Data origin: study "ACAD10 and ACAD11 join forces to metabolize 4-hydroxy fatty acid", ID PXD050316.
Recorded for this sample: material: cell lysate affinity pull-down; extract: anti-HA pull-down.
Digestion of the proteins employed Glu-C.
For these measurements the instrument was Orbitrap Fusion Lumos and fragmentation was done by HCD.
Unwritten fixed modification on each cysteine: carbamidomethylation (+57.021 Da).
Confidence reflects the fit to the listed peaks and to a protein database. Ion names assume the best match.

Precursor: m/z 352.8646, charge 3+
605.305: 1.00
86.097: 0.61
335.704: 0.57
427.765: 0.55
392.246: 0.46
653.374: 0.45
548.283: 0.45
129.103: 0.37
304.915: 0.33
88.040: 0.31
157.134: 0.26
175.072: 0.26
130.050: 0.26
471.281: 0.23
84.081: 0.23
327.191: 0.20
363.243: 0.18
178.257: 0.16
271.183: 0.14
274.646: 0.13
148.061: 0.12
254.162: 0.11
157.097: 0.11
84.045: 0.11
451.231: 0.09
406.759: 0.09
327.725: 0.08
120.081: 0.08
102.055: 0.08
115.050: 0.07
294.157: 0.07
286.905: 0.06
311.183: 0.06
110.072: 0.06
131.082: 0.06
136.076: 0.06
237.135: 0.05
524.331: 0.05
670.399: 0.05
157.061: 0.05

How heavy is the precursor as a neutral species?
1055.572 Da [(m/z − 1.00728) × 3].

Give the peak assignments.
ion	m/z
Imm-E-H2O	84.045
Imm-L/I	86.097
a1	88.040
Imm-E	102.055
y1-H2O	130.050
y1	148.061
a2	175.072
PR internal	254.162
y5-NH3 2+	327.191
y5 2+	335.704
y6 2+	392.246
y7 2+	427.765
y8 2+	471.281
y5-NH3	653.374
y5	670.399

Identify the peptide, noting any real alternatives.
DSAIPRRLE (prob. 99%)